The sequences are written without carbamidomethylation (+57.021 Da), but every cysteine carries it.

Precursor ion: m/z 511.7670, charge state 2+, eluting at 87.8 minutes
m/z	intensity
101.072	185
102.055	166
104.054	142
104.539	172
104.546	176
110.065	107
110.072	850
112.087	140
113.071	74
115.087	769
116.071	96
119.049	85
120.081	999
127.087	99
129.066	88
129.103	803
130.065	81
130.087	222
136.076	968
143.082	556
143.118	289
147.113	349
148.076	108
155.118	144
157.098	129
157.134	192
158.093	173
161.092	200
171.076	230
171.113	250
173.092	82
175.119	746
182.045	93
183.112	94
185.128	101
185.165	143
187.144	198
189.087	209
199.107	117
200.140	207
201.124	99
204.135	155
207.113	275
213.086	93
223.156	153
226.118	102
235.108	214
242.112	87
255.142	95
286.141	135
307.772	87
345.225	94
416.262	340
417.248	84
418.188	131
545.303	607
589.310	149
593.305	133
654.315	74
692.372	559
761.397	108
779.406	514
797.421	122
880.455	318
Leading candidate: AATSFEAGLR, probability 0.99
Monoisotopic mass: 1021.5193 Da | Share of listed intensity explained: 40% | Bonds covered: 7 of 9 | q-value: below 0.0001 | Residues whose order the peaks leave open: G8-L9
Peak labels: immonium E (102.055); immonium R-NH3 (112.087); a2 (115.087); immonium F (120.081); b2 (143.082); y1-NH3 (158.093); y1 (175.119); b3-H2O (226.118); y3 (345.225); y4 (416.262); y5 (545.303); y6 (692.372); y7-H2O (761.397); y7 (779.406); y8 (880.455)

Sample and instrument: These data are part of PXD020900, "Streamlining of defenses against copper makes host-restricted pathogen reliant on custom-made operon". This sample is of Bordetella bronchiseptica origin. Recorded for this sample: material: cells; medium: Stainer-Scholte medium. Proteolysis: trypsin. What were the spectra measured on? Q Exactive.